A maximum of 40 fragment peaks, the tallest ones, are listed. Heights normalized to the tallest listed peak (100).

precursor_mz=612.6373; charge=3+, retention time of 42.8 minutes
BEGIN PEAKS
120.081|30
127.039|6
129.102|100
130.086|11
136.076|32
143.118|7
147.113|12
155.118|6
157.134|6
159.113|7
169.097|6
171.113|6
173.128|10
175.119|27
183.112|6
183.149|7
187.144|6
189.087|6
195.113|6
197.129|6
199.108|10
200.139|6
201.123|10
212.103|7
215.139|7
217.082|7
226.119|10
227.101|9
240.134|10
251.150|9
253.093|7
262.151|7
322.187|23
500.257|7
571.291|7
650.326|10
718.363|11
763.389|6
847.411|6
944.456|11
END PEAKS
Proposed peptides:
  HLNEVGLEPEFATHSR, probability 0.99
Elemental formula: C80H122N24O26
Calculated monoisotopic mass: 1834.8962 Da
Error: -3.3 ppm
Explained intensity: 26%
Cleavages seen: 9 of 15
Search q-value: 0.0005
Precursor neutral mass: 1834.890 Da
Residues whose order the peaks leave open: H1-L2, N3-G6, L7-E8, T13-H14
Peak labels:
immonium F 120.081
y1 175.119
b2 251.150
y2 262.151
y4 500.257
y5 571.291
b6 650.326
y6 718.363
y7 847.411
y8 944.456

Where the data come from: The digesting enzyme was trypsin. Tandem mass spectra were obtained on Q Exactive by means of HCD fragmentation.